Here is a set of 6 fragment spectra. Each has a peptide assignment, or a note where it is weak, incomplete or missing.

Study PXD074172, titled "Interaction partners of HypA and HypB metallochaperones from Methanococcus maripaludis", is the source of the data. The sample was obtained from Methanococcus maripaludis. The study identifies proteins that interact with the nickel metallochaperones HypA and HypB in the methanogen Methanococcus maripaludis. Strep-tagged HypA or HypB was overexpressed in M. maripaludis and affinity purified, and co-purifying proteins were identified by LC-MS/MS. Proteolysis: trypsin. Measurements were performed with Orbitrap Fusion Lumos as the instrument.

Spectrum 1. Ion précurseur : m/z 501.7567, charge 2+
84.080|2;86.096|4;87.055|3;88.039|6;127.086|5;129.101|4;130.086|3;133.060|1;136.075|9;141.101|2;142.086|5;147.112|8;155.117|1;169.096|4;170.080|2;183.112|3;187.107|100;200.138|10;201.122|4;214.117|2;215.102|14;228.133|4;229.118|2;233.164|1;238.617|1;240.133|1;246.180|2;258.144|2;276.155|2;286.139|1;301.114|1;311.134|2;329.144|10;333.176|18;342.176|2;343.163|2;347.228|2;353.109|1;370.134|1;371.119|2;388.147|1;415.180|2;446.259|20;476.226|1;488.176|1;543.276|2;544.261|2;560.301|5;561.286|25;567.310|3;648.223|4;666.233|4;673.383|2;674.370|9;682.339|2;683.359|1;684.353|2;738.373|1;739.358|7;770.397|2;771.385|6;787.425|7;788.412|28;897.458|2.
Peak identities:
147.112  y1 +K
276.155  y2 +E
333.176  y3 +G
446.259  y4 +I
561.286  y5 +N(deam)
674.370  y6 +I
788.412  y7 +N
215.102  b2 +DV
329.144  b3 +N
129.101  y1-H2O
130.086  y1-NH3
258.144  y2-H2O
543.276  y5-H2O
544.261  y5-NH3
770.397  y7-H2O
771.385  y7-NH3
311.134  b3-H2O
88.039  a1
187.107  a2
200.138  internal NI-CO
201.122  internal IN(deam)-CO
214.117  internal VN
228.133  internal NI
229.118  internal IN(deam)
286.139  internal N(deam)IG
343.163  internal NIN(deam)
415.180  internal N(deam)IGE
84.080  immonium K-NH3
86.096  immonium L/I
87.055  immonium N
Leading candidate: DVNIN(deam)IGEK
Confidence: 0.98
PTMs: deamidation on N5 | Measured neutral mass: 1001.499 Da

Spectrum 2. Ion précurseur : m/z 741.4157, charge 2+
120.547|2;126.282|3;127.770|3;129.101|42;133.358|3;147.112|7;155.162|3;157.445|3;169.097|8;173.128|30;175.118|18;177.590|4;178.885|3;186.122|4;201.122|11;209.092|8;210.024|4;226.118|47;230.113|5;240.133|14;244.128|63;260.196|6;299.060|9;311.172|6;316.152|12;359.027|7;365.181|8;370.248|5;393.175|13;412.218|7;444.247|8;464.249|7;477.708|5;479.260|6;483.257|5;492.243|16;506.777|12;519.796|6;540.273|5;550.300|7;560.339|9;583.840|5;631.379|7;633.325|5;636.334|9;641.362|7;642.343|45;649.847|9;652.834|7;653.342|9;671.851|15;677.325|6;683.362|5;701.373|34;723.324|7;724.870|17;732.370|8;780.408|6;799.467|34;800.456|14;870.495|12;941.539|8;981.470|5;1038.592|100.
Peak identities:
147.112  y1 +K
260.196  y2 +L
560.339  y5 +ATQ
631.379  y6 +A
799.467  y8 +PA
870.495  y9 +A
941.539  y10 +A
1038.592  y11 +P
519.796  y11++
583.840  y12++ +K
641.362  y13++ +D
201.122  b2 +TV
316.152  b3 +D
444.247  b4 +K
683.362  b7 +PAA
129.101  y1-H2O
173.128  a2
226.118  internal AAT-H2O
240.133  internal PAA
244.128  internal AAT
311.172  internal AAPA
412.218  internal DKPA
479.260  internal PAAPAA
540.273  internal PAAATQ
Leading candidate: TVDKPAAPAAATQLK
Confidence: 0.99
PTMs: none | Measured neutral mass: 1480.817 Da

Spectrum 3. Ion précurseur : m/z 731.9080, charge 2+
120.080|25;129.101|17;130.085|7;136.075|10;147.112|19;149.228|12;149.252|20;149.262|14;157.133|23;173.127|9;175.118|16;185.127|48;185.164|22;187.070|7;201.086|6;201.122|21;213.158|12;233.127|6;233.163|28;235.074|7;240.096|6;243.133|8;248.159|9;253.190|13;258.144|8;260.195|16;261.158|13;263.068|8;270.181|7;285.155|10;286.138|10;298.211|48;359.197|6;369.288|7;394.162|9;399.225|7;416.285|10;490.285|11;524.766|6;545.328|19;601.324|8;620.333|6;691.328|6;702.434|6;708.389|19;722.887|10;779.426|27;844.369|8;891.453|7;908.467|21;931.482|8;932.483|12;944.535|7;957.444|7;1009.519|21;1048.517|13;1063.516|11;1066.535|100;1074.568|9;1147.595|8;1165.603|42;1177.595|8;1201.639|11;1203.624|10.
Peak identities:
147.112  y1 +K
260.195  y2 +I
416.285  y4 +GV
545.328  y5 +E
708.389  y6 +Y
779.426  y7 +A
908.467  y8 +E
1009.519  y9 +T
1066.535  y10 +G
1165.603  y11 +V
185.127  b2 +LA
298.211  b3 +I
1203.624  b12
129.101  y1-H2O
130.085  y1-NH3
1048.517  y10-H2O
524.766  y10-H2O++
1147.595  y11-H2O
157.133  a2
185.164  internal IV-CO
187.070  internal EG
201.086  internal EA
213.158  internal IV
258.144  internal VGT
270.181  internal IVG
286.138  internal EGV
399.225  internal EGVI
136.075  immonium Y
Leading candidate: LAIVGTEAYEGVIK
Confidence: 0.99
PTMs: none | Measured neutral mass: 1461.801 Da

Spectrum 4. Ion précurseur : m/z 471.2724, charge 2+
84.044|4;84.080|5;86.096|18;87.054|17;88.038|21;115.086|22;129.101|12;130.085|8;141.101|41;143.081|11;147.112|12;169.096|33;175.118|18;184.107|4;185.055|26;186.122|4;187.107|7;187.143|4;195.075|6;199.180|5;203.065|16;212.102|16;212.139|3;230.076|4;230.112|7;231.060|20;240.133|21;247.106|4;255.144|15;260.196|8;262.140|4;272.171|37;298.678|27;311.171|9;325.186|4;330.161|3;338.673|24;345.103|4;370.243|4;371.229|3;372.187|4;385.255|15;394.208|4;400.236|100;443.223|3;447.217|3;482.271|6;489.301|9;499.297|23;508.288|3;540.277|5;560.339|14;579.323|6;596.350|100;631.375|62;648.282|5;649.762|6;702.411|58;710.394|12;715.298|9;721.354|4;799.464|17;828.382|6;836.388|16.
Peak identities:
147.112  y1 +K
260.196  y2 +L
489.301  y4 +TQ
560.339  y5 +A
631.375  y6 +A
702.411  y7 +A
799.464  y8 +P
400.236  y8++
143.081  b2 +AA
240.133  b3 +P
311.171  b4 +A
129.101  y1-H2O
130.085  y1-NH3
370.243  y3-H2O
371.229  y3-NH3
115.086  a2
212.139  a3
372.187  internal AATQ
540.277  internal PAAATQ
84.044  immonium Q-NH3
84.080  immonium K-NH3
86.096  immonium L/I
Leading candidate: AAPAAATQLK
Confidence: 0.99
PTMs: none | Measured neutral mass: 940.530 Da

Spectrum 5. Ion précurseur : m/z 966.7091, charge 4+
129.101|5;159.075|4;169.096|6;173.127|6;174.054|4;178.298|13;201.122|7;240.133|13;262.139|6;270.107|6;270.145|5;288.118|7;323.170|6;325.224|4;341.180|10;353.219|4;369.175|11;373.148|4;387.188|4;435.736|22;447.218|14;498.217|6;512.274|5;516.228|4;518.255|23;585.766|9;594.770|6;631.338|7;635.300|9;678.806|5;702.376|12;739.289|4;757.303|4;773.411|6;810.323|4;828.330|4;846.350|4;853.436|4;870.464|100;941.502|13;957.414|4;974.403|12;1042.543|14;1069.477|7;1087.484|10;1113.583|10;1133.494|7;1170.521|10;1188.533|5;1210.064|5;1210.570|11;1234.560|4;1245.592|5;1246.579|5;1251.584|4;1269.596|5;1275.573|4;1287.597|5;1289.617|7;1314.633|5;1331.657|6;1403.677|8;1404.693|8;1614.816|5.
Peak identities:
262.139  y2 +DK
447.218  y4 +GQ
518.255  y5 +A
631.338  y6 +I
702.376  y7 +A
773.411  y8 +A
870.464  y9 +P
435.736  y9++
941.502  y10 +A
1042.543  y11 +T
1113.583  y12 +A
1331.657  y13 +W(diox)
1245.592  y24++
288.118  b3 +EGT
387.188  b4 +V
516.228  b5 +E
846.350  b9
974.403  b10 +Q
1087.484  b11 +I
1188.533  b12 +T
1287.597  b13 +V
129.101  y1-H2O
853.436  y9-NH3
1314.633  y13-NH3
270.107  b3-H2O
369.175  b4-H2O
498.217  b5-H2O
757.303  b8-H2O
828.330  b9-H2O
1069.477  b11-H2O
1170.521  b12-H2O
1269.596  b13-H2O
159.075  a2
169.096  internal AP
173.127  internal TV-CO
201.122  internal TV
240.133  internal APA
270.145  internal TAP
341.180  internal ATAP
353.219  internal PAAI
Leading candidate: EGTVEDGSAQITVSASAESDEIKDLW(diox)ATAPAAIAGQDK
Confidence: 0.75
Measured neutral mass: 3862.807 Da

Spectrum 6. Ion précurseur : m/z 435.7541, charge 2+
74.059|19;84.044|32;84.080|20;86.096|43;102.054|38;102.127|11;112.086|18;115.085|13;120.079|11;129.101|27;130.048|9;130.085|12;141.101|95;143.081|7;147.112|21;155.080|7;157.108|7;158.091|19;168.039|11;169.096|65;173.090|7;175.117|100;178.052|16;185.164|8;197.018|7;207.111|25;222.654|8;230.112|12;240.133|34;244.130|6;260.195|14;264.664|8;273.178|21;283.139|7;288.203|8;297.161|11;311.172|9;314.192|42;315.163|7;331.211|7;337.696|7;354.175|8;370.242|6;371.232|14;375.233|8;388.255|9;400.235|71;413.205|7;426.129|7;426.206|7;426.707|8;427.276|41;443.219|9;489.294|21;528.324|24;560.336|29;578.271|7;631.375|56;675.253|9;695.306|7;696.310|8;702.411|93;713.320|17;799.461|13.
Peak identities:
147.112  y1 +K
260.195  y2 +L
388.255  y3 +Q
489.294  y4 +T
560.336  y5 +A
631.375  y6 +A
702.411  y7 +A
799.461  y8 +P
400.235  y8++
169.096  b2 +AP
240.133  b3 +A
311.172  b4 +A
129.101  y1-H2O
130.085  y1-NH3
370.242  y3-H2O
371.232  y3-NH3
141.101  a2
115.085  internal AA-CO
143.081  internal AA
155.080  internal AT-H2O
173.090  internal AT
230.112  internal TQ
315.163  internal AAAT
74.059  immonium T
84.044  immonium Q-NH3
84.080  immonium K-NH3
86.096  immonium L/I
Leading candidate: APAAATQLK
Confidence: 0.99
PTMs: none | Measured neutral mass: 869.494 Da